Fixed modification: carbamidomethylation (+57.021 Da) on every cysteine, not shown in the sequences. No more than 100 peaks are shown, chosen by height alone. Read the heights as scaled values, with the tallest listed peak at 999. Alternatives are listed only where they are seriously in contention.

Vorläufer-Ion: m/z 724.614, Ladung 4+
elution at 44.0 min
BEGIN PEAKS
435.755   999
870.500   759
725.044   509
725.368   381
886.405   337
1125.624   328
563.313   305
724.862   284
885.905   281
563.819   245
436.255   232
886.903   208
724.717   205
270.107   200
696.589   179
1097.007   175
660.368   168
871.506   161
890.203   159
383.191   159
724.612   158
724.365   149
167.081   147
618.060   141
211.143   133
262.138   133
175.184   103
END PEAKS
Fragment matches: y5 = 660.368 | y7 = 870.500 | y7++ = 435.755 | y10 = 1125.624 | y10++ = 563.313 | b2 = 211.143 | b4 = 383.191 | b16++ = 885.905 | precursor++++ = 724.612 | int. PGD = 270.107 | y7++ 13C = 436.255 | y10++ 13C = 563.819 | precursor++++ 13C = 724.862 | y7 13C = 871.506 | b16++ 13C = 886.405 | b16++ 13C2 = 886.903
Putative IDs: {"LPGDPTVYPGHWYSAEPSAPLEEVKR": 0.60}
Measured neutral mass: 2894.427 Da

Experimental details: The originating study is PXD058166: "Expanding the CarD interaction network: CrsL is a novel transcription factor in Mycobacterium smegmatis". The sample derives from Mycolicibacterium smegmatis. Experimental condition: material: cells; genotype: CarD-FLAG; treatment: anhydrotetracycline induction; dose: 1 ng/mL anhydrotetracycline; time: stationary phase (24 h); medium: Middlebrook 7H9 with 0.2% glycerol and 0.05% Tween 80; extract: anti-FLAG immunoprecipitation eluate. Digestion enzyme: trypsin. The peptide ions were fragmented by HCD; the mass spectrometer was Orbitrap Fusion Lumos.